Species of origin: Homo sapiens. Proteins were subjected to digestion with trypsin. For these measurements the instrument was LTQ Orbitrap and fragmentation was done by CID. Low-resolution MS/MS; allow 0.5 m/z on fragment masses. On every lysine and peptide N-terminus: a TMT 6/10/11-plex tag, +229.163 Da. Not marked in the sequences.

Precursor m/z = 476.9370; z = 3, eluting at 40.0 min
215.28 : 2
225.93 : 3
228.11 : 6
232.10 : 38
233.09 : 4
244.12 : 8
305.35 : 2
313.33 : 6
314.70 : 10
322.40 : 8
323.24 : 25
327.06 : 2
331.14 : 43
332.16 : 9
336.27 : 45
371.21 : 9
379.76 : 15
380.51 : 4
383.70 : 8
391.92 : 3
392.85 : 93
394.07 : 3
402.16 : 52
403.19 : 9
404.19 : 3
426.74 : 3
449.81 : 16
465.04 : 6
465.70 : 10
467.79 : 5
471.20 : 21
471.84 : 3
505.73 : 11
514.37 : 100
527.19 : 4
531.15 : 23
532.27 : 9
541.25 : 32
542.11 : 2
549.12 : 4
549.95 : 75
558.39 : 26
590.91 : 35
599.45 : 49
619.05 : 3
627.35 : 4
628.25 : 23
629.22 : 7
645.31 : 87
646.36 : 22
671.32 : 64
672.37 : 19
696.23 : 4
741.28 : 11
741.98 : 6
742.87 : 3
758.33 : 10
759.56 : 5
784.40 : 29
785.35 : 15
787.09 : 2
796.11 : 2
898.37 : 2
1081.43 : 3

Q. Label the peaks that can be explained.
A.
232.10 y2
331.14 y3
402.16 y4
531.15 y5
645.31 y6
323.24 y6^2+
758.33 y7
379.76 y7^2+
671.32 b4
336.27 b4^2+
784.40 b5
392.85 b5^2+
898.37 b6
449.81 b6^2+
514.37 b7^2+
549.95 b8^2+
599.45 b9^2+
741.28 y7-NH3
383.70 b5-H2O^2+
505.73 b7-H2O^2+ or b7-NH3^2+
541.25 b3-NH3 or b8-H2O^2+
628.25 y6-NH3 or b10^2+
471.20 p-H2O^3+
403.19 y4 isotope
532.27 y5 isotope
646.36 y6 isotope
672.37 b4 isotope
785.35 b5 isotope

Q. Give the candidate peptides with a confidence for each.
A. AQELLNEAVGR (99%)

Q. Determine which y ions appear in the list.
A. y2, y3, y4, y5, y6 and y7.

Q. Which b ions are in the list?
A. b4, b5, b6, b7, b8 and b9.

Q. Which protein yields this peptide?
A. Separin (ESPL1, Q14674), residues 1869 to 1879.

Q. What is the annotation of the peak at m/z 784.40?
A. The peak at m/z 784.40 is assigned to b5, which represents the first 5 residues (AQELL), charge 1+.